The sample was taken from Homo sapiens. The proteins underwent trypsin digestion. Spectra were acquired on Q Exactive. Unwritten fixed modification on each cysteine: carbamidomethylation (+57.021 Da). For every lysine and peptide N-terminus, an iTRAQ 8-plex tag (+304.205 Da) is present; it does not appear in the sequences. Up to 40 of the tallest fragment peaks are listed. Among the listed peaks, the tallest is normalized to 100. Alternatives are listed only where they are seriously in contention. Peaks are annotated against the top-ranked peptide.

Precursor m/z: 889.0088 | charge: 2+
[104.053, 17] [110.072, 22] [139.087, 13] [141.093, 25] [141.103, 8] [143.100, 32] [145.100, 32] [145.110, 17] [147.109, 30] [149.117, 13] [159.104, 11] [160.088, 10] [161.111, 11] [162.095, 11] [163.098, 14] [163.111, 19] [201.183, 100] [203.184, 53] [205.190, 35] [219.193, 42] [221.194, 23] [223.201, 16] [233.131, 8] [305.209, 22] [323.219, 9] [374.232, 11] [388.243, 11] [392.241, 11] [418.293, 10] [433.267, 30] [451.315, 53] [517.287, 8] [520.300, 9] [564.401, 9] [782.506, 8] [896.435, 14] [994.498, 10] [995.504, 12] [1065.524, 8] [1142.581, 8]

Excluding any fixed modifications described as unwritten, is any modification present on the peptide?
Nope.

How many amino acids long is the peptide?
Number of residues: 10.

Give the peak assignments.
| m/z | ion |
|---|---|
| 305.209 | intact tag |
| 433.267 | b1 |
| 451.315 | y1 |
| 782.506 | y4 |
| 896.435 | b5 |
| 995.504 | b6 |
| 1142.581 | b7 |

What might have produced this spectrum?
- QYGNEVFLAK [98%]